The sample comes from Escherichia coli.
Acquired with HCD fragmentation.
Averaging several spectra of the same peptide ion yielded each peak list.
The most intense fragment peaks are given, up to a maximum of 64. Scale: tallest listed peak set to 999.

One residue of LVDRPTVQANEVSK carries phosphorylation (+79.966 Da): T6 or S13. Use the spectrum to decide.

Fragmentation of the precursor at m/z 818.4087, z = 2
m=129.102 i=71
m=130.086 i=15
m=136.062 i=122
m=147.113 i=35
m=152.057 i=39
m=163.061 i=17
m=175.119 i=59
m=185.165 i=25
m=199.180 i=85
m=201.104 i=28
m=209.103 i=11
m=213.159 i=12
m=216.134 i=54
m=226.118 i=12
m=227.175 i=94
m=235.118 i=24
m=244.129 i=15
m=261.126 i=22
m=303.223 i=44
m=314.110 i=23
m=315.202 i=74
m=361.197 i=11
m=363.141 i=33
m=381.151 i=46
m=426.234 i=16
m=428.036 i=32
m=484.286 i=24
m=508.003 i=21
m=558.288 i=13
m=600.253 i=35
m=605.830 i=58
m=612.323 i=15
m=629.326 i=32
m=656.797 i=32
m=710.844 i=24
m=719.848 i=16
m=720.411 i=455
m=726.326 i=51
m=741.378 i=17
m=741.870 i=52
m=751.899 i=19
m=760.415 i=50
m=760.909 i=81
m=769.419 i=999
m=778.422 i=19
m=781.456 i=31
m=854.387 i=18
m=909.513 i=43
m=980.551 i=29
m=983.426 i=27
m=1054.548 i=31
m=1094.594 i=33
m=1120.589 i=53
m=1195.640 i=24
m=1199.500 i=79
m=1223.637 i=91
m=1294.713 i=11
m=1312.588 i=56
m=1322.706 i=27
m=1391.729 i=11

Agreement with b8+ at 909.513, b10+ at 1094.594 and b11+ at 1223.637 is found for S13 but not for T6. Modified at S13: LVDRPTVQANEVS(+79.97)K.

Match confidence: 0.99
Ions assigned:
  129.102 y1-H2O+
  130.086 y1-NH3+
  147.113 y1+
  185.165 a2+
  213.159 b2+
  216.134 y2-H3PO4+
  314.110 y2+
  315.202 y3-H3PO4+
  426.234 int PTVQ
  484.286 b4+
  558.288 y5-H3PO4+
  605.830 y11-H3PO4++
  612.323 b11++
  629.326 y6-H3PO4+
  769.419 prec-H3PO4++
  781.456 b7+
  909.513 b8+
  980.551 b9+
  1054.548 y10-H3PO4+
  1094.594 b10+
  1195.640 a11+
  1223.637 b11+
  1294.713 a12+
  1322.706 b12+
  1391.729 b13-H3PO4+